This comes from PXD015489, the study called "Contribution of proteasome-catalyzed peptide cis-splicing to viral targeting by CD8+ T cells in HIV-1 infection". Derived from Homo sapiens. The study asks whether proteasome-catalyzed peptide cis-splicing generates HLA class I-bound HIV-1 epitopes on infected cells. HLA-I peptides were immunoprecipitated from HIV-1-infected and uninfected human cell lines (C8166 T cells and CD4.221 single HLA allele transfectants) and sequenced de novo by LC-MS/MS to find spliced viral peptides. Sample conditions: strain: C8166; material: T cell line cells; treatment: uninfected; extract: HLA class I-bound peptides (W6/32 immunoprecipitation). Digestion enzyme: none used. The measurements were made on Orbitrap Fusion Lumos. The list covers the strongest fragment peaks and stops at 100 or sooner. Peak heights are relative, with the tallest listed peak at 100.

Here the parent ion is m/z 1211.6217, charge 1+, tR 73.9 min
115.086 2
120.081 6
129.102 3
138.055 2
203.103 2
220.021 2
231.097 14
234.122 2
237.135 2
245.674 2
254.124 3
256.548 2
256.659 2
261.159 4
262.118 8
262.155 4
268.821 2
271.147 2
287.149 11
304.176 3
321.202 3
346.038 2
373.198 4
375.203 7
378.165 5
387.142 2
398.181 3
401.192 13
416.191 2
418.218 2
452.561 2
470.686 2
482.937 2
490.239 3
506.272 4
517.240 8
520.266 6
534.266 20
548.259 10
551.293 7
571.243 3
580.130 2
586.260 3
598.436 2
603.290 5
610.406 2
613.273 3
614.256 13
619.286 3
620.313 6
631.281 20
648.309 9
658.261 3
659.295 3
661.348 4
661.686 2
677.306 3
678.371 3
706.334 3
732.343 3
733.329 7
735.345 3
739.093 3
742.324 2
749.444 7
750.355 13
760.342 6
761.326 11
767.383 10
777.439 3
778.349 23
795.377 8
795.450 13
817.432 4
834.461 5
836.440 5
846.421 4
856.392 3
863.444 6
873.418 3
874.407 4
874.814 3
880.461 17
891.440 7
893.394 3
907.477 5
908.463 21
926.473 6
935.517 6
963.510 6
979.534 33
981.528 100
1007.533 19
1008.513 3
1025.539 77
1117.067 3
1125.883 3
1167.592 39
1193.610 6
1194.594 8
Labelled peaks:
- y(6), 834.46
- y(7) +F, 981.53
- b(2) +TE, 231.10
- b(3) +F, 378.17
- b(4) +R, 534.27
- b(5) +N, 648.31
- b(6) +F, 795.38
- b(7) +I, 908.46
- b(8) +V, 1007.53
- y(6)-NH3, 817.43
- b(4)-NH3, 517.24
- b(5)-NH3, 631.28
- b(6)-NH3, 778.35
- b(7)-NH3, 891.44
- a(2), 203.10
- a(4), 506.27
- a(5), 620.31
- a(6), 767.38
- a(7), 880.46
- a(8), 979.53
- p-H2O, 1193.61
- p-NH3, 1194.59
- internal-NFI, 375.20
- internal-FRN, 418.22
- F immonium, 120.08
Proposed peptide: TEFRNFIVW
Match probability: 99%
Mods: none
Chemical formula: C59H82N14O14
Theoretical neutral mass: 1210.6135 Da
Precursor error: +0.8 ppm
Matched intensity: 46%
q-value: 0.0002
From protein: RNA transcription, translation and transport factor protein (RTRAF, Q9Y224)